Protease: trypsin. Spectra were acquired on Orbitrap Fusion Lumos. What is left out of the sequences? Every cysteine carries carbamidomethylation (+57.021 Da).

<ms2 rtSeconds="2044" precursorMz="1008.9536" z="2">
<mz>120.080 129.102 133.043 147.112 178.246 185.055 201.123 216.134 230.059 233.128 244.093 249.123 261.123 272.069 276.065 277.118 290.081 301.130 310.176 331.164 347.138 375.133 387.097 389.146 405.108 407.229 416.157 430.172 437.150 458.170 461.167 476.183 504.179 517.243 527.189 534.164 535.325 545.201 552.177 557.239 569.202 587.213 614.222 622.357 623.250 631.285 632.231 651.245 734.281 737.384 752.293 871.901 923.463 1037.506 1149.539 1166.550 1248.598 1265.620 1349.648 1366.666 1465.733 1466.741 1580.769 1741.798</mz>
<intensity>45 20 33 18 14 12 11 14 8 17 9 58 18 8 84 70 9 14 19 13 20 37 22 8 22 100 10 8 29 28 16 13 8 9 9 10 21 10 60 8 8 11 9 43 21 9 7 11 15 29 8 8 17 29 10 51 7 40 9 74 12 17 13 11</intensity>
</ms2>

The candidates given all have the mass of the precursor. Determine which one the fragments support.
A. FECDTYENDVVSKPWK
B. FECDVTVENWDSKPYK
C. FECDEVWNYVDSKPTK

Answer: B
Ion types: b and y; matched: 6 for A, 18 for B and 6 for C.

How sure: 99%
Explained peaks: immonium F at 120.080 | y1-H2O at 129.102 | immonium C(cam) at 133.043 | y1 at 147.112 | internal-VT at 201.123 | internal-SK at 216.134 | internal-PY-CO at 233.128 | internal-EN at 244.093 | a2 at 249.123 | internal-PY at 261.123 | internal-EC-H2O at 272.069 | internal-CD at 276.065 | b2 at 277.118 | internal-EC at 290.081 | internal-NW at 301.130 | y2 at 310.176 | internal-DSK at 331.164 | internal-CDV at 375.133 | internal-ECD-H2O at 387.097 | internal-WDS at 389.146 | internal-ECD at 405.108 | y3 at 407.229 | internal-NWD at 416.157 | internal-ENW at 430.172 | b3 at 437.150 | internal-CDVT at 476.183 | internal-ECDV at 504.179 | internal-WDSK at 517.243 | b4-H2O at 534.164 | y4 at 535.325 | internal-ENWD at 545.201 | b4 at 552.177 | y5 at 622.357 | a5 at 623.250 | b5 at 651.245 | b6-H2O at 734.281 | y6 at 737.384 | b6 at 752.293 | y7 at 923.463 | y8 at 1037.506 | y9 at 1166.550 | y10-NH3 at 1248.598 | y10 at 1265.620 | y11-NH3 at 1349.648 | y11 at 1366.666 | y12 at 1465.733 | y12 M+1 at 1466.741 | y13 at 1580.769